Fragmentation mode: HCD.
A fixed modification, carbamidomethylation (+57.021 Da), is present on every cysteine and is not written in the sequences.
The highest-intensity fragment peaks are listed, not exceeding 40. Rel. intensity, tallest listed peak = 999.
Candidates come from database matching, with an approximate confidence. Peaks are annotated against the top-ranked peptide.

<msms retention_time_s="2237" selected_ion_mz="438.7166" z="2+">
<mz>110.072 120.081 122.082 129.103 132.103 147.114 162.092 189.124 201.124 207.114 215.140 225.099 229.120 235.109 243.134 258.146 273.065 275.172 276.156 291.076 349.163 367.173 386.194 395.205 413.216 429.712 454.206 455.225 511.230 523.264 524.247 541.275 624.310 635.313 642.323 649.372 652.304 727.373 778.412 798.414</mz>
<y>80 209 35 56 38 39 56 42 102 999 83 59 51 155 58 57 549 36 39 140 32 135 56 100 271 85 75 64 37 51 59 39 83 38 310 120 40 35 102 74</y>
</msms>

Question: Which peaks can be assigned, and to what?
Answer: imm. H at 110.072; imm. F at 120.081; y1 at 132.103; y2 at 189.124; y4^2 at 207.114; internal HS at 225.099; b2 at 235.109; y3-H2O at 258.146; y3 at 276.156; internal TQH-H2O at 349.163; internal TQH at 367.173; y7-H2O^2 at 386.194; y4-H2O at 395.205; y4 at 413.216; parent-H2O^2 at 429.712; internal TQHS at 454.206; y5-H2O at 523.264; y5-NH3 at 524.247; y5 at 541.275; y6-H2O at 624.310; y6 at 642.323

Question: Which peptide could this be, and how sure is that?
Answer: SFTQHSGL (near certain, 99%)

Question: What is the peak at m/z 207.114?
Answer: m/z 207.114 is due to y4^2, that is, the last 4 residues (HSGL), charge 2+.

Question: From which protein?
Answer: Zinc finger protein 416 (ZNF416, Q9BWM5), residues 558 to 565.

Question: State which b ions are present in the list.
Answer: b2.

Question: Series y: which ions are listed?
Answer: y1, y2, y3, y4, y5 and y6.